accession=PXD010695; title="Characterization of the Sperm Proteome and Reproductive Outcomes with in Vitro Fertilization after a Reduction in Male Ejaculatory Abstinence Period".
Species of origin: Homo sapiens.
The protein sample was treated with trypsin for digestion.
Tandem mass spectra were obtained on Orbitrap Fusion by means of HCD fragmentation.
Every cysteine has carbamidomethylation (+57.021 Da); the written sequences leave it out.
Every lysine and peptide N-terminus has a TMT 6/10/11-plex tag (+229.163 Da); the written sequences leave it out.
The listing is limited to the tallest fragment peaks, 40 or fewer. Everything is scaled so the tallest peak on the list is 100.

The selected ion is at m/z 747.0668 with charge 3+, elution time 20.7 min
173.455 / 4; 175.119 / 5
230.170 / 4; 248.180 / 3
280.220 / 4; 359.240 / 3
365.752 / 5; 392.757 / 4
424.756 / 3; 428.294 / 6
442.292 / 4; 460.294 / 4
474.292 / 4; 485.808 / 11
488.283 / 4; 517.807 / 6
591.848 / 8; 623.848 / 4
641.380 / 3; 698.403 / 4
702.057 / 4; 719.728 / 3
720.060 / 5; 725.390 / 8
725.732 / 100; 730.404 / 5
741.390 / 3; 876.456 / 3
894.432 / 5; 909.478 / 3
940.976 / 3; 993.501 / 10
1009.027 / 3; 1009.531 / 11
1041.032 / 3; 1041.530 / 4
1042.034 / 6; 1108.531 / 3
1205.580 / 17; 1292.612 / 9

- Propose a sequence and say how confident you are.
  - KM(+15.99)NVSPDVNYEELAR 99%

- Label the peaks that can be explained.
  175.119 y1 | 359.240 y3 | 488.283 y4 | 894.432 y7 | 993.501 y8 | 1108.531 y9 | 1205.580 y10 | 1292.612 y11 | 424.756 b3++ | 474.292 b4++ | 517.807 b5++ | 623.848 b7++ | 730.404 b9++ | 876.456 b11++ | 940.976 b12++ | 725.732 prec-CH4SO+++ | 741.390 prec-NH3+++ | 230.170 intact tag